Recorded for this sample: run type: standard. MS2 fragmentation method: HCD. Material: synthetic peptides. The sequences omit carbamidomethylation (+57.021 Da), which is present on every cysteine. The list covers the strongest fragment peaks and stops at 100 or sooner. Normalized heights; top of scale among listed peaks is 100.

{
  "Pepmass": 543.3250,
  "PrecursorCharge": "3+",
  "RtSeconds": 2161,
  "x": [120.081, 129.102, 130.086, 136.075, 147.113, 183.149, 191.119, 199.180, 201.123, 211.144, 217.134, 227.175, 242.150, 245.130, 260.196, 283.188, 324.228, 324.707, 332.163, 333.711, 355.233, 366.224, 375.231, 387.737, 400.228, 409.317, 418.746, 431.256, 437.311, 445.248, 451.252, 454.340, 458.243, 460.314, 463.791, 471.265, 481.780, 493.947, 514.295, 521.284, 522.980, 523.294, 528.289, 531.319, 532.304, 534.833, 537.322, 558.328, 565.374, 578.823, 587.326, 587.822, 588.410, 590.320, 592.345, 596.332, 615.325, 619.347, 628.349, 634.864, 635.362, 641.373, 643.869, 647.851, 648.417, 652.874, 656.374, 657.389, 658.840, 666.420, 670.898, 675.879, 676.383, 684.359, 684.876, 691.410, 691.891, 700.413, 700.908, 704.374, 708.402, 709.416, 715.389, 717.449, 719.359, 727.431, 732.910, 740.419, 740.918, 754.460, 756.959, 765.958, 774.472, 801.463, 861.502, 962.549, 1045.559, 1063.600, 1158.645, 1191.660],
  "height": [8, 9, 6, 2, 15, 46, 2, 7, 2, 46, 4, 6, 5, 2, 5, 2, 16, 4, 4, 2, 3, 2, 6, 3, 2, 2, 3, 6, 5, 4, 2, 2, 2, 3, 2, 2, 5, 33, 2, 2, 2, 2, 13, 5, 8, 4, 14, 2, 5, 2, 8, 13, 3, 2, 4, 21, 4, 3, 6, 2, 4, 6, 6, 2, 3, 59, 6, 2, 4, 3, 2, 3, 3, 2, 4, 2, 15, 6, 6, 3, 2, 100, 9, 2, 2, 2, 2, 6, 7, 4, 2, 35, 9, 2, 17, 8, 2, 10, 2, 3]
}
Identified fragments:
ion	m/z
y1	147.113
y2	260.196
y4	460.314
y5	588.410
y6	717.449
y7	774.472
y7++	387.737
y8	861.502
y8++	431.256
y9	962.549
y9++	481.780
y10	1063.600
y10++	532.304
y11	1191.660
y11++	596.332
y12++	652.874
y13++	709.416
y14++	765.958
b2	211.144
b3	324.228
b4	437.311
b5	565.374
b6	666.420
b12++	628.349
y1-H2O	129.102
y1-NH3	130.086
y10-H2O++	523.294
y11-H2O++	587.326
y11-NH3++	587.822
y12-H2O++	643.869
y13-NH3++	700.908
y14-H2O++	756.959
b12-H2O++	619.347
b13-H2O++	675.879
b13-NH3++	676.383
a2	183.149
a4	409.317
precursor-H2O+++	537.322
int LI-CO	199.180
int SL	201.123
int LI	227.175
int LQ	242.150
int ILQ	355.233
First choice: PLILQTTSGEKSLIK
Chance of being right: 99%
Modifications: none | Theoretical neutral mass: 1626.9556 Da | Precursor mass error: -1.5 ppm | Bond coverage: 14 of 14 | Observed mass: 1626.953 Da | Order not shown by the fragments: none